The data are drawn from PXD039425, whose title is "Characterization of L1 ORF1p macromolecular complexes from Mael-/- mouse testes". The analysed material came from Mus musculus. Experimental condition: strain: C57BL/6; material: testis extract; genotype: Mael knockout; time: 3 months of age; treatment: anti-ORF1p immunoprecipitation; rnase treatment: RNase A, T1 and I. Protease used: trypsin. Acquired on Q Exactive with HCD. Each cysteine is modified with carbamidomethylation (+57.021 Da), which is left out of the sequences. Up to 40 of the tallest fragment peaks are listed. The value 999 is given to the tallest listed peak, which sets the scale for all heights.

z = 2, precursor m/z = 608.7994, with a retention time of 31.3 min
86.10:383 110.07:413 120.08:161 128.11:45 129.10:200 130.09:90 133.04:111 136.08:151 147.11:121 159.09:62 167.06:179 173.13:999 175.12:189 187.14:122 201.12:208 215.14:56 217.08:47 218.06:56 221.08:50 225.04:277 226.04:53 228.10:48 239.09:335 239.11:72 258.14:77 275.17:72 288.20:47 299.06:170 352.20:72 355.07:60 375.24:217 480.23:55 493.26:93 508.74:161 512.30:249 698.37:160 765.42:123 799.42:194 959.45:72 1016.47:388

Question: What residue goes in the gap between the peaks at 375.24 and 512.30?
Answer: Observed difference: 137.06. Matching residue: histidine (H). Residue mass: 137.06.

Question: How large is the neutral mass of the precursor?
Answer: Take the m/z, subtract 1.00728, multiply what remains by 2, and you get 1215.584 Da.

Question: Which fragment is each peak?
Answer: y1 +R (175.12), y2 +L (288.20), y3 +S (375.24), y4 +H (512.30), y5 +W (698.37), y6 +T (799.42), y7 +C (959.45), y7^2 (480.23), y8 +G (1016.47), y8^2 (508.74), b2 +SL (201.12), b3 +G (258.14), a2 (173.13), int(GC) (218.06), L/I immonium (86.10), H immonium (110.07), C(cam) immonium (133.04), W immonium (159.09)

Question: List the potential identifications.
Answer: SLGCTWHSLR
ID confidence: almost certain, 99%

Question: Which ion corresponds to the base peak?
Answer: The m/z 173.13 peak is a2, meaning the first 2 residues (SL), charge 1+, minus CO.

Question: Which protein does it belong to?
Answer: Interferon-inducible double-stranded RNA-dependent protein kinase activator A (Prkra, Q9WTX2), residues 210 to 219.

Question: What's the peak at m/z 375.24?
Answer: What appears at m/z 375.24 is y3, namely the last 3 residues (SLR), charge 1+.